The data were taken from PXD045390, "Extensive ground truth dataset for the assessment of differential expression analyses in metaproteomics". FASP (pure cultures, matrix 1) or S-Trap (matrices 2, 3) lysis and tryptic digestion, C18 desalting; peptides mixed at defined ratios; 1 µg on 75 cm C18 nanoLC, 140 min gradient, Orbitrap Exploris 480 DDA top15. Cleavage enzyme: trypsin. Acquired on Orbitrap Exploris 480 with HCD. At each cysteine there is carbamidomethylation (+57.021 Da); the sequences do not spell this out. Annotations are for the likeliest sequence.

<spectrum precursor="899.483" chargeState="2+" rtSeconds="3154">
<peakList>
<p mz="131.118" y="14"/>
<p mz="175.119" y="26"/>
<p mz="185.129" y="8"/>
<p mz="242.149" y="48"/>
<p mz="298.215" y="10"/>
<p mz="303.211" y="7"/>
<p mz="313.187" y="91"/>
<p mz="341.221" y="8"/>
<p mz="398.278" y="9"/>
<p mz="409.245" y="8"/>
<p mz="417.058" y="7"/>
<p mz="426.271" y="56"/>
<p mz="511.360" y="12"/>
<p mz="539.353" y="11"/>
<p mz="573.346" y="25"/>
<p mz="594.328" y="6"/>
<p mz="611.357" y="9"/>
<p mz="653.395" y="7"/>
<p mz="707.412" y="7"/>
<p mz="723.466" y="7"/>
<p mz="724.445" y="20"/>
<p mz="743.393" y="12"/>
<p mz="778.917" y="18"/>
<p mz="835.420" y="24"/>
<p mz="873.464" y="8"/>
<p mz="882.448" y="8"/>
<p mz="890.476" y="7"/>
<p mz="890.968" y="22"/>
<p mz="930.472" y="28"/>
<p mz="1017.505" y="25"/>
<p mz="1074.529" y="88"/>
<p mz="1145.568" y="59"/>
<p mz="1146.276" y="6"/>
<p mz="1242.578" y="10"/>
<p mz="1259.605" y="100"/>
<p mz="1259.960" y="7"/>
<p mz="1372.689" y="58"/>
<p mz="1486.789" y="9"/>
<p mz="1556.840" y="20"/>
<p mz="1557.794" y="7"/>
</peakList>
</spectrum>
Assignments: 175.12 = y1+ | 185.13 = internal AL | 242.15 = b2+ | 303.21 = y2+ | 313.19 = b3+ | 341.22 = internal LLN | 398.28 = a4+ | 409.25 = b4-NH3+ | 426.27 = b4+ | 511.36 = a5+ | 539.35 = b5+ | 573.35 = y5+ | 653.40 = b6+ | 707.41 = b7-NH3+ | 743.39 = y15++ | 778.92 = y16++ | 890.48 = precursor-H2O++ | 890.97 = precursor-NH3++ | 930.47 = y9+ | 1017.51 = y10+ | 1074.53 = y11+ | 1145.57 = y12+ | 1242.58 = y13-NH3+ | 1259.61 = y13+ | 1372.69 = y14+
Peptide matches:
  LQALLNAGSGGQDAAQKR (confidence 99%)
Calculated monoisotopic mass: 1796.9493 Da | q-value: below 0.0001 | Precursor neutral mass: 1796.951 Da | Order taken from the database: L1-Q2, G10-D13, A14-Q16